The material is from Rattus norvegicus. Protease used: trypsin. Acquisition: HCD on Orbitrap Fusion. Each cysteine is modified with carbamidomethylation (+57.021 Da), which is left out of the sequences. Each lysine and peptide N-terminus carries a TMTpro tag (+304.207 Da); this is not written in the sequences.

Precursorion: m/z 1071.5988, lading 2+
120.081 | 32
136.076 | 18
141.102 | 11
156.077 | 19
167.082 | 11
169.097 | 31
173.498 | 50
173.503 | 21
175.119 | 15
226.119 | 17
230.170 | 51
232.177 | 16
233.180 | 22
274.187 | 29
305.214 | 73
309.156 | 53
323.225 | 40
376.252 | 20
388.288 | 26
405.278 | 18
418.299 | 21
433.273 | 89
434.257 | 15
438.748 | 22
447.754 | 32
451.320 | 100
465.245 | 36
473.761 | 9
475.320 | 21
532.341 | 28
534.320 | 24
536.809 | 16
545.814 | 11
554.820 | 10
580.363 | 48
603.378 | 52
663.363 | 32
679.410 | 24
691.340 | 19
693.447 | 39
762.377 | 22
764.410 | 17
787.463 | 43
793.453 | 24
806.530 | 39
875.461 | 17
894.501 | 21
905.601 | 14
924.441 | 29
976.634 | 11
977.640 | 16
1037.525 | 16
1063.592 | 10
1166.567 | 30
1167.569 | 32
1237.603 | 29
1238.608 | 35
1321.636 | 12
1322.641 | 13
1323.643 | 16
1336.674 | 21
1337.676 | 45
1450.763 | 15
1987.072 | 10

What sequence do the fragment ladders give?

The precursor at m/z 1071.5988, charge 2+, has a neutral mass of 2141.183 Da.

The y-ion series, read from the C-terminus, with a start of 19.018 (water plus a proton):
y1 451.320: +432.302 = K(+304.21)
y2 580.363: +129.043 = E
y3 693.447: +113.084 = L/I
y4 806.530: +113.083 = L/I
y5 905.601: +99.071 = V
y6 976.634: +71.033 = A
What remains between the final y ion and the whole peptide (MH+)? 1165.56 = an unread stretch

b ions in order from the N-terminus, measured from a proton (1.007):
b1 433.273: +432.266 = Q with the terminal +304.21
b2 534.320: +101.047 = T
b3 663.363: +129.043 = E
b4 764.410: +101.047 = T
b5 924.441: +160.031 = C(+57.02)
b6 1037.525: +113.084 = L/I
b7 1166.567: +129.042 = E
b8 1237.603: +71.036 = A
b9 1336.674: +99.071 = V

QTETCLEAVLLEK is the matched peptide, and its calculated mass is 2141.190 Da. The ladders do not distinguish L from I.

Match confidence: confident, 99%
Ion assignments: tag ion = 305.214; a1 = 405.278; b1 = 433.273; y1 = 451.320; b2 = 534.320; y2 = 580.363; b3 = 663.363; y3 = 693.447; b4 = 764.410; y4 = 806.530; y5 = 905.601; b5 = 924.441; y6 = 976.634; b6 = 1037.525; b7 = 1166.567; b7 isotope = 1167.569; b8 = 1237.603; b8 isotope = 1238.608; b9 = 1336.674